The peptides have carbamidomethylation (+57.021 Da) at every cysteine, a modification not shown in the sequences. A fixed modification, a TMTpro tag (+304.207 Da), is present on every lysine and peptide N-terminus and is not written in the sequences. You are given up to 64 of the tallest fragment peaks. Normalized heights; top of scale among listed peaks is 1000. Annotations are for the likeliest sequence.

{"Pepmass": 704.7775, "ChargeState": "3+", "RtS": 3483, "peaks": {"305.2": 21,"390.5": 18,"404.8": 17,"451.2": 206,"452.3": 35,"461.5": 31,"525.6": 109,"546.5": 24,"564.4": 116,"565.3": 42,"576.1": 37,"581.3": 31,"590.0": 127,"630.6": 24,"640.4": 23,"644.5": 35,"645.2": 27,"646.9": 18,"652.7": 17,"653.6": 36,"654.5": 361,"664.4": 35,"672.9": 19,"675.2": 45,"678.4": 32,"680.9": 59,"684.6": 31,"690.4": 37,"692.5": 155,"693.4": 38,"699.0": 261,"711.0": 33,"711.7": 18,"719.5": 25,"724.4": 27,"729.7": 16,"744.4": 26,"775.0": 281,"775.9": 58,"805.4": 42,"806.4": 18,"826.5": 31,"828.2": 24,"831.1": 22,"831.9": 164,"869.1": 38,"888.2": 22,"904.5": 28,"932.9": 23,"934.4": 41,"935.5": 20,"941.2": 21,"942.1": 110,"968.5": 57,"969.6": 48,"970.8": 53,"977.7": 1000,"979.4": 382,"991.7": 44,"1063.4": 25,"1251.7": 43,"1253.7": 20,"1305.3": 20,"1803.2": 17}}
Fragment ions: {"y1 +K": 451.2, "y2 +L": 564.4, "y3 +Q": 692.5, "y4 +I": 805.4, "y5 +E": 934.4, "y6 +E": 1063.4, "y9²⁺ +KLQ": 869.1, "b3²⁺ +AKL": 461.5, "b4²⁺ +Q": 525.6, "b5²⁺ +E": 590.0, "b6²⁺ +E": 654.5, "b7²⁺ +I": 711.0, "b8²⁺ +Q": 775.0, "b9²⁺ +L": 831.9, "b3-NH3": 904.5, "prec-H2O³⁺": 699.0, "y1 iso1": 452.3, "y2 iso1": 565.3, "y3 iso1": 693.4, "y4 iso1": 806.4, "y5 iso1": 935.5}
Best hit: AKLQEEIQLK
Confidence in the match: very high
Modified residues: only the fixed ones | Molecular formula: C77[13C]21H169N17[15N]6O26 | Explained intensity: 45% | Bonds covered: 8 of 9 | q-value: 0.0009 | Protein match: Desmin (DES, P17661) | Protein positions: 192-201 | Species: Homo sapiens | Measured neutral mass: 2111.311 Da | Order taken from the database: K2-L3

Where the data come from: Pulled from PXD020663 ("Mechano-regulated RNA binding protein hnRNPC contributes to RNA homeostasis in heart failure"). Organism of origin: Homo sapiens. The study asks how extracellular matrix remodelling in heart failure changes the RNA-binding protein hnRNPC, its localisation to the sarcomeric Z-disk, and alternative splicing. The proteomics part uses hnRNPC immunoprecipitation and TMT-labelled quantitative proteomics. Digest: trypsin. Acquisition: CID on Orbitrap Fusion Lumos. Fragment masses are of low resolution, good to about 0.5 m/z.